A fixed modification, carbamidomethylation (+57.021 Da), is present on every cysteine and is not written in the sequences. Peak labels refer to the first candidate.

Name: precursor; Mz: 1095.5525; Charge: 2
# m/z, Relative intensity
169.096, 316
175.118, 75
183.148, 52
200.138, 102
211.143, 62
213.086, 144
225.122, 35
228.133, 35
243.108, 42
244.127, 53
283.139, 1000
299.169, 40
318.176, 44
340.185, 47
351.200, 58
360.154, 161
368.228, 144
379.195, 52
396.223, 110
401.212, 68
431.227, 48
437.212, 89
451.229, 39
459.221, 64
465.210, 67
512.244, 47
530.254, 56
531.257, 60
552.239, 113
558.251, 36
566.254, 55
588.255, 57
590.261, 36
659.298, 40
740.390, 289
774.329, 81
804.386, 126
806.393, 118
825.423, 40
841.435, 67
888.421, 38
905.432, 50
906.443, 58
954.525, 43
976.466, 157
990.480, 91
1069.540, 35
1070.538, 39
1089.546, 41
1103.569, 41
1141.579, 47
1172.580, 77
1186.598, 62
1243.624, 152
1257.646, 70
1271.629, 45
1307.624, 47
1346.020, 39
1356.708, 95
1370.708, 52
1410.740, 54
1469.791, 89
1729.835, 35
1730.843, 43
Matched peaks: y1+ (175.118), y3+ (437.212), y4+ (552.239), y8+ (976.466), y9+ (1089.546), y11+ (1307.624), b5+ (558.251), b9+ (954.525), b13+ (1410.740), y11-CH4SO+ (1243.624), y12-CH4SO+ (1356.708), y13-CH4SO+ (1469.791), a5+ (530.254)
Assignment: TANQE[Methyl]VLLAM[Oxidation]LPVLDDFDR (prob. 35%)
Observed mass: 2189.090 Da

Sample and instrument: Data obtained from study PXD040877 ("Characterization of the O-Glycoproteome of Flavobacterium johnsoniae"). Sample organism: Flavobacterium johnsoniae UW101. Sample conditions: strain: UW101; material: soluble fraction; extract: SDS-PAGE gel bands, trypsin digest. Digest: trypsin. The mass spectrometer was Orbitrap Fusion Lumos.